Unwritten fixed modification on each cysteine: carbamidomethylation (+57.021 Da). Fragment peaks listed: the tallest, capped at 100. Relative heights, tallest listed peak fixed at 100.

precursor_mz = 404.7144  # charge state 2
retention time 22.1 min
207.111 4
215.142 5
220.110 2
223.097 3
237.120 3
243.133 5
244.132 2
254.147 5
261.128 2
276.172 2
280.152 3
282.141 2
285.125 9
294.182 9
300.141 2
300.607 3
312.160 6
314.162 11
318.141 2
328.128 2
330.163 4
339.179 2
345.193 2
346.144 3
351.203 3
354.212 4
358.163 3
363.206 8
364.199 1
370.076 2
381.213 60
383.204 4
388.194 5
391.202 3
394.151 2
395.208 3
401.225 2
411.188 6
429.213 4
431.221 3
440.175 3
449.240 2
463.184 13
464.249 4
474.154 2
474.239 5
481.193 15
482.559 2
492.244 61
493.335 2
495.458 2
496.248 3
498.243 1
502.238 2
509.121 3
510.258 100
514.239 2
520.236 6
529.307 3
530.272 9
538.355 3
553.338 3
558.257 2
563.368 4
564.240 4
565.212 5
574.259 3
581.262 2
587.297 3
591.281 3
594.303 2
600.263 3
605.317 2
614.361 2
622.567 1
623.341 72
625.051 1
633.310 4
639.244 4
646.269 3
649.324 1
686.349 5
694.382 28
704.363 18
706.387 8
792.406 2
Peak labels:
294.182 y2
381.213 y3
510.258 y4
623.341 y5
694.382 y6
276.172 y2-H2O
363.206 y3-H2O
492.244 y4-H2O
339.179 y6-NH3²⁺
411.188 b4-NH3
243.133 LE internal
Peptide: NALESFK - almost certain
Formula: C36H57N9O12 | Precursor error: +2.0 ppm | Bonds covered: 5 of 6 | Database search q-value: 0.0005 | Order not shown by the fragments: F6-K7

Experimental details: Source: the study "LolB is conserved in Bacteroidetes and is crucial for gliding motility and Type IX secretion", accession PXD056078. Taxon: Flavobacterium johnsoniae. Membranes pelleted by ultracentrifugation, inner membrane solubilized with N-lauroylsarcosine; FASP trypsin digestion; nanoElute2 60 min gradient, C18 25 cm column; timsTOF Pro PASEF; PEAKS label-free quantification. Enzyme used for proteolysis: trypsin. Acquired on timsTOF Pro.